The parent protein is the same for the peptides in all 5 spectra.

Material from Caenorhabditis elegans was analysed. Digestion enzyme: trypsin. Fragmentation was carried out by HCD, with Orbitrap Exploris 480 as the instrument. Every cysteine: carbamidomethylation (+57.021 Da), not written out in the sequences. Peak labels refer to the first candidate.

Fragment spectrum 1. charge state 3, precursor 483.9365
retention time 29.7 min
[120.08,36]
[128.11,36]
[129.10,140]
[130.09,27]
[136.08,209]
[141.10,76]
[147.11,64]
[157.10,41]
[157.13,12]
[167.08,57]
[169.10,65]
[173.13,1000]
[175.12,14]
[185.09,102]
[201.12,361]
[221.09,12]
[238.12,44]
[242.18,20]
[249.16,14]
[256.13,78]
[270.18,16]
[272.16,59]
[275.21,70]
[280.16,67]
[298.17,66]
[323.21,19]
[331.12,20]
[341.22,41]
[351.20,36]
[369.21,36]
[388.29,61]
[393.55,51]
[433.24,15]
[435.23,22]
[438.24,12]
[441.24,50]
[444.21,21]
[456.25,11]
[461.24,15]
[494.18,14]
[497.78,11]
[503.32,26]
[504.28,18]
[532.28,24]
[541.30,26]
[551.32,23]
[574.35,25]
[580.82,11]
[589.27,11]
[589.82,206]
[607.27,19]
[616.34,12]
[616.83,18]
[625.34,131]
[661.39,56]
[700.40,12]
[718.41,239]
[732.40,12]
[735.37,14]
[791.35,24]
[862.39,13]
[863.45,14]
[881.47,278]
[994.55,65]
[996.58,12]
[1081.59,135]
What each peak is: 147.11 = y1, 275.21 = y2, 388.29 = y3, 503.32 = y4, 574.35 = y5, 661.39 = y6, 718.41 = y7, 881.47 = y8, 441.24 = y8^2+, 994.55 = y9, 497.78 = y9^2+, 1081.59 = y10, 541.30 = y10^2+, 589.82 = y11^2+, 393.55 = y11^3+, 625.34 = y12^2+, 201.12 = b2, 272.16 = b3, 369.21 = b4, 456.25 = b5, 732.40 = b7, 129.10 = y1-H2O, 130.09 = y1-NH3, 700.40 = y7-H2O, 863.45 = y8-H2O, 580.82 = y11-H2O^2+, 616.34 = y12-H2O^2+, 616.83 = y12-NH3^2+, 351.20 = b4-H2O, 438.24 = b5-H2O, 551.32 = b6-H2O, 173.13 = a2, 341.22 = a4, 141.10 = int(AP-CO), 157.10 = int(PS-CO), 167.08 = int(PS-H2O), 169.10 = int(AP), 185.09 = int(PS), 221.09 = int(YG), 238.12 = int(APS-H2O), 242.18 = int(IK), 256.13 = int(APS), 280.16 = int(PSI-H2O), 298.17 = int(PSI), 331.12 = int(GSAD), 461.24 = int(PSIY), 136.08 = imm Y
Candidate sequences:
1. SIAPSIYGSADIKK | 0.99

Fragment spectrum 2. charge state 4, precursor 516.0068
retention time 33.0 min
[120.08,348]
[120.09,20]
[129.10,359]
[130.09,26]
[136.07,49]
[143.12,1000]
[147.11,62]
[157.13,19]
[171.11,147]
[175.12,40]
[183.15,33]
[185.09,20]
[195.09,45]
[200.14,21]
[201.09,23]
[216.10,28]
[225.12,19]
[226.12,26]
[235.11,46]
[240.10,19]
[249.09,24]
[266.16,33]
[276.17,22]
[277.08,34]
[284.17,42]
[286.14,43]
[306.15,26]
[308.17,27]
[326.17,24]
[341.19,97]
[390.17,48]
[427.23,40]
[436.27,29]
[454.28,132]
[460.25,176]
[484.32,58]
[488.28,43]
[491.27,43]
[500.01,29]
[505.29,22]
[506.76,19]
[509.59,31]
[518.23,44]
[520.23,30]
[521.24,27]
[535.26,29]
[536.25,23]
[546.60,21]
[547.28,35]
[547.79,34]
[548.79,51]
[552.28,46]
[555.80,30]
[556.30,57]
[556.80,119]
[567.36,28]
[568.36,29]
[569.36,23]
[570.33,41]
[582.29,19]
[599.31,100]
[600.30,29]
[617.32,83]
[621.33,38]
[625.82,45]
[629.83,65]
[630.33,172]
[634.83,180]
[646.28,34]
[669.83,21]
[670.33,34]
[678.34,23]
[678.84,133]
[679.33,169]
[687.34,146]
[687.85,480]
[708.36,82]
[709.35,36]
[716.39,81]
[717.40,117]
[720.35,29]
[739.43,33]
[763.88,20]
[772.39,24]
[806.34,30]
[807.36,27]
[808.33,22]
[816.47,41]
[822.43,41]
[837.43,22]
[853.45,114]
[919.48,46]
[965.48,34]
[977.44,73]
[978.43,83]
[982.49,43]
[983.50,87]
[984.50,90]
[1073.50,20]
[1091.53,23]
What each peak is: 175.12 = y1, 488.28 = y4, 617.32 = y5, 716.39 = y6, 853.45 = y7, 427.23 = y7^2+, 491.27 = y8^2+, 548.79 = y9^2+, 599.31 = y10^2+, 634.83 = y11^2+, 708.36 = y12^2+, 772.39 = y13^2+, 277.08 = b2, 390.17 = b3, 518.23 = b4, 646.28 = b5, 600.30 = y5-NH3, 625.82 = y11-H2O^2+, 763.88 = y13-NH3^2+, 326.17 = b3-CH4SO, 582.29 = b5-CH4SO, 249.09 = a2, 500.01 = precursor-CH4SO^4+, 120.08 = imm F
Candidate sequences:
1. M[+15.9949]ELQQFATDKHVEEALR | 0.99

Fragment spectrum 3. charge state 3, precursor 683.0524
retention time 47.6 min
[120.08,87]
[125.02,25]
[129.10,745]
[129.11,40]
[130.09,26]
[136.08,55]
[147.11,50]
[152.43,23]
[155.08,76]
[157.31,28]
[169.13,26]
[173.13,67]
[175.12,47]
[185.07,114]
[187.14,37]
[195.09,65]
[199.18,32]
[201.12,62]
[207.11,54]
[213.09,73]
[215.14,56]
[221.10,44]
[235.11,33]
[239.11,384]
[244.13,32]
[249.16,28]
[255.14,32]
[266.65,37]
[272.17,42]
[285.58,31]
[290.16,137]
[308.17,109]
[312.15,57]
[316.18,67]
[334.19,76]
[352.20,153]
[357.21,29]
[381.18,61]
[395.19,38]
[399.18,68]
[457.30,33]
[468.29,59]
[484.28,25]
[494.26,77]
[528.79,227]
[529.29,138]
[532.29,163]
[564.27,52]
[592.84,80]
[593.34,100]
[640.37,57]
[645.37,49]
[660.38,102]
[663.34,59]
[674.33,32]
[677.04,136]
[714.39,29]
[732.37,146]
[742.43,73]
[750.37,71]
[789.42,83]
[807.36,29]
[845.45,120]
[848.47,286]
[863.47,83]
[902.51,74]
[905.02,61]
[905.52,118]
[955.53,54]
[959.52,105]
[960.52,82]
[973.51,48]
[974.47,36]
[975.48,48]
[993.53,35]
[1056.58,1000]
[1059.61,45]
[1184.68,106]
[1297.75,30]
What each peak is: 175.12 = y1, 272.17 = y2, 660.38 = y6, 789.42 = y7, 902.51 = y8, 959.52 = y9, 1056.58 = y10, 528.79 = y10^2+, 1184.68 = y11, 592.84 = y11^2+, 1297.75 = y12, 742.43 = y14^2+, 848.47 = y16^2+, 905.02 = y17^2+, 955.53 = y18^2+, 239.11 = b2, 352.20 = b3, 564.27 = b5, 663.34 = b6, 750.37 = b7, 863.47 = b8, 255.14 = y2-NH3, 640.37 = y12-H2O^2+, 221.10 = b2-H2O, 334.19 = b3-H2O, 732.37 = b7-H2O, 845.45 = b8-H2O, 677.04 = precursor-H2O^3+, 155.08 = int(PG), 173.13 = int(SI-CO), 187.14 = int(TI-CO), 201.12 = int(SI), 213.09 = int(PD), 215.14 = int(TI), 312.15 = int(PDV), 399.18 = int(PDVS), 120.08 = imm F, 129.11 = imm R, 593.34 = y11^2+ 13C, 905.52 = y17^2+ 13C
Candidate sequences:
1. HTIPDVSIKPGLEGFALPR | 0.99

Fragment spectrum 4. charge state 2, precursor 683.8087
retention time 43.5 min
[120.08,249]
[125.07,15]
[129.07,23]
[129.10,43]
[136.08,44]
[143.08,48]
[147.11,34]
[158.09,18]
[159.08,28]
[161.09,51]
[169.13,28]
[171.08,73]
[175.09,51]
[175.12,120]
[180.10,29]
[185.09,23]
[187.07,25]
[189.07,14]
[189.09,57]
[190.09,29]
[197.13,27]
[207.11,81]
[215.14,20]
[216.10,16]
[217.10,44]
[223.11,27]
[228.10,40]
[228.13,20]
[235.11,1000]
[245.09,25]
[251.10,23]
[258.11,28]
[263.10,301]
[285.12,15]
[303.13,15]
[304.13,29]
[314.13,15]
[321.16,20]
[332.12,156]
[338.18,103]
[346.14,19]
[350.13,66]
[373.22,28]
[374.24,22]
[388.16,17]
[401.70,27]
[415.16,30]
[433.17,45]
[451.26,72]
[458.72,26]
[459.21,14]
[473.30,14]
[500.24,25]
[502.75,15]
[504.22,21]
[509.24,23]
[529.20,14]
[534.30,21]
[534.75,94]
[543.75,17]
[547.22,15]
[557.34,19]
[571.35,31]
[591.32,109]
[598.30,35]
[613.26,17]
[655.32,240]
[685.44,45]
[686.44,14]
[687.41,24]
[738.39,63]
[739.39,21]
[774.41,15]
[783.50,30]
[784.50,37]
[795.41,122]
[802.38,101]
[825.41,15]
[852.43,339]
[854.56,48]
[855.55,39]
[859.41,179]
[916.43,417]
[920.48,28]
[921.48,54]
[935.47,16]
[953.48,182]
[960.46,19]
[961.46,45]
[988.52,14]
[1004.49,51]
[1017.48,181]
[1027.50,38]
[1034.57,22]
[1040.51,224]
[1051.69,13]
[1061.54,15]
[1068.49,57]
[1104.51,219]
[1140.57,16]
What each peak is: 175.12 = y1, 338.18 = y2, 451.26 = y3, 598.30 = y4, 655.32 = y5, 802.38 = y6, 401.70 = y6^2+, 859.41 = y7, 916.43 = y8, 458.72 = y8^2+, 1017.48 = y9, 509.24 = y9^2+, 1104.51 = y10, 263.10 = b2, 350.13 = b3, 158.09 = y1-NH3, 321.16 = y2-NH3, 534.30 = y4-CH4SO, 591.32 = y5-CH4SO, 738.39 = y6-CH4SO, 795.41 = y7-CH4SO, 852.43 = y8-CH4SO, 953.48 = y9-CH4SO, 500.24 = y9-H2O^2+, 1040.51 = y10-CH4SO, 543.75 = y10-H2O^2+, 245.09 = b2-H2O, 332.12 = b3-H2O, 433.17 = b4-H2O, 547.22 = b6-H2O, 235.11 = a2, 159.08 = int(TG), 161.09 = int(ST-CO), 171.08 = int(ST-H2O), 189.09 = int(ST), 216.10 = int(TGG), 303.13 = int(STGG), 120.08 = imm F, 136.08 = imm Y
Candidate sequences:
1. DFSTGGFGM[+15.9949]IYR | 0.99

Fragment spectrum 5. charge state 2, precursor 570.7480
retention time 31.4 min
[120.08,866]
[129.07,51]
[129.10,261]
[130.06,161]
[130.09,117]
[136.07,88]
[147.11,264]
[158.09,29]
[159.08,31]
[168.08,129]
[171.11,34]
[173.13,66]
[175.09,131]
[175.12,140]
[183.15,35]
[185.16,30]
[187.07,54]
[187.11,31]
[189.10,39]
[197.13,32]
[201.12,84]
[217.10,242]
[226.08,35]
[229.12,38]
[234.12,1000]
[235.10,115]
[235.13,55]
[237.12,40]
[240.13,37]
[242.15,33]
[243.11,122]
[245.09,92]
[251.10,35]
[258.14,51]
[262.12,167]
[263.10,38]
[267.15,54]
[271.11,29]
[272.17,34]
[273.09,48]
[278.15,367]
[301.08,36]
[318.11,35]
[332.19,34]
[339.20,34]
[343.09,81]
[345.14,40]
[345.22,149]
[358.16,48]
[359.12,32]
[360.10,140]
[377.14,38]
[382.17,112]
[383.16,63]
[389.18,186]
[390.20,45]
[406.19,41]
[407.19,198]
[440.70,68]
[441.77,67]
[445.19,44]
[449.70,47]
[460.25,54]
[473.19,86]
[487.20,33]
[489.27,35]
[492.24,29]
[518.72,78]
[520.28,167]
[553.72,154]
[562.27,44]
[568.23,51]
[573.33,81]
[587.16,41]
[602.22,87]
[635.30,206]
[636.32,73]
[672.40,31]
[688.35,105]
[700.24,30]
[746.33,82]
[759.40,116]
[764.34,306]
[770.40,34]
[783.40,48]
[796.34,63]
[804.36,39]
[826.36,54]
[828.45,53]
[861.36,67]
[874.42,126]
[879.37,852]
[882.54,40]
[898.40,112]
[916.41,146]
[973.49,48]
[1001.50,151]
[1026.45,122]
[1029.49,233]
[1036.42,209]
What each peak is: 147.11 = y1, 278.15 = y2, 407.19 = y3, 520.28 = y4, 635.30 = y5, 764.34 = y6, 879.37 = y7, 1026.45 = y8, 262.12 = b2, 377.14 = b3, 129.10 = y1-H2O, 130.09 = y1-NH3, 389.18 = y3-H2O, 746.33 = y6-H2O, 861.36 = y7-H2O, 245.09 = b2-NH3, 234.12 = a2, 201.12 = int(DI-CO), 229.12 = int(DI), 263.10 = int(FD), 358.16 = int(EDI), 360.10 = int(DED), 473.19 = int(DEDI), 487.20 = int(EDIE), 120.08 = imm F
Candidate sequences:
1. NFDEDIEMK | 0.99

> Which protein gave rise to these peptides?
DNA replication licensing factor mcm-5 (mcm-5, Q21902).

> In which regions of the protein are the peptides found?
DFSTGGFGMIYR (45-56), NFDEDIEMK (79-87), HTIPDVSIKPGLEGFALPR (177-195), SIAPSIYGSADIKK (337-350), MELQQFATDKHVEEALR (650-666).

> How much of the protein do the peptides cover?
71 out of 759 residues (9%).